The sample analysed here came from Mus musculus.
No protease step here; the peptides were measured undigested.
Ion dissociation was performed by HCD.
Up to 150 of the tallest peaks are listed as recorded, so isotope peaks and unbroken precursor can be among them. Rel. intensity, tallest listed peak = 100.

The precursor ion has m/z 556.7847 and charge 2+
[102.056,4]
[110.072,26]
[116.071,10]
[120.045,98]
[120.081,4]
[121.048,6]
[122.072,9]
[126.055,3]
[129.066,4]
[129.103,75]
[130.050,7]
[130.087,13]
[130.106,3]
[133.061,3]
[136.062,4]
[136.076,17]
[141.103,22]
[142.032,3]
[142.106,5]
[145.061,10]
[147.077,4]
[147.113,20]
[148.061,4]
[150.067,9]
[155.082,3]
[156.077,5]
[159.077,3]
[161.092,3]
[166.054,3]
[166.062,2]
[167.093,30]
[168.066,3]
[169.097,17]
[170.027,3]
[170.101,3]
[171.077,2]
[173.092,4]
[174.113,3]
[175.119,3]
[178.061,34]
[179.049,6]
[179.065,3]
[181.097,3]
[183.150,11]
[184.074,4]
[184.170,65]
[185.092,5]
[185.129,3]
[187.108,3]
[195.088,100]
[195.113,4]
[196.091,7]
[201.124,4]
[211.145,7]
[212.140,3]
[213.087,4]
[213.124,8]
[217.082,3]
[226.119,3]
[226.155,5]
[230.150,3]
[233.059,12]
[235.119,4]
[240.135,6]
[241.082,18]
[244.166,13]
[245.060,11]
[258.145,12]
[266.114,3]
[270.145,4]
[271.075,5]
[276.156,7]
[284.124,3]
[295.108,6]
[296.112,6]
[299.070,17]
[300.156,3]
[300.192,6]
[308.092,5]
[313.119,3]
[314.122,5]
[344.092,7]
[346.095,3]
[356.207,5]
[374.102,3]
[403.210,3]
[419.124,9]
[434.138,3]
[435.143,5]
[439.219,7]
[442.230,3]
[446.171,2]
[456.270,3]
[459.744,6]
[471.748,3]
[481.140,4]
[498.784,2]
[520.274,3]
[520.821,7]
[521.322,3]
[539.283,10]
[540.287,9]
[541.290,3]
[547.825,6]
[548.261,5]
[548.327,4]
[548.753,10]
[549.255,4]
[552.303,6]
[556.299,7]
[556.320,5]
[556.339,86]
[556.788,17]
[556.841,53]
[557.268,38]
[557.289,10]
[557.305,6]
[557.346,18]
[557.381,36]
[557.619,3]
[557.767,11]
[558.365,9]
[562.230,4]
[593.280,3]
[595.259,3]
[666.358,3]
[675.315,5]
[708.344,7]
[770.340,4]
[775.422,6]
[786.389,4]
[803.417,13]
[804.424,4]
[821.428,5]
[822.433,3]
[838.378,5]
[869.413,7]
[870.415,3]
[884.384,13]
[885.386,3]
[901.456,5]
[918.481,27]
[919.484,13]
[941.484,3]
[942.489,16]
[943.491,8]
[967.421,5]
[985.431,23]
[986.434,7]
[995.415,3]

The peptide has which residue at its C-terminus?
Proline (P)

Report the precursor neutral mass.
Multiplying (m/z − 1.00728) by 2 gives a neutral mass of 1111.555 Da.

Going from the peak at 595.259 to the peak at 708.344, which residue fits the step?
For a gap of 113.085, the match is leucine or isoleucine (L/I), with residue mass 113.084.

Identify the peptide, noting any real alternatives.
GHPILNNNHP, 98%

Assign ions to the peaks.
195.088 b2
167.093 a2
918.481 y8
110.072 imm. H
556.788 parent(2+)
919.484 y8 13C
116.071 y1
557.289 parent(2+) 13C
196.091 b2 13C
708.344 y6
459.744 y8(2+)
901.456 y8-17
821.428 y7
235.119 y2-18
595.259 y5
822.433 y7 13C
666.358 PILNNN internal

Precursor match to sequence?
The calculated m/z comes out at 556.7834, for an error of +2.3 ppm.

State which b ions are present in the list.
b2.

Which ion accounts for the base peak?
m/z 195.088 is labelled b2, which refers to the first 2 residues (GH), charge 1+.

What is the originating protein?
Ceramide synthase 2 (Cers2, Q924Z4), residues 368 to 377.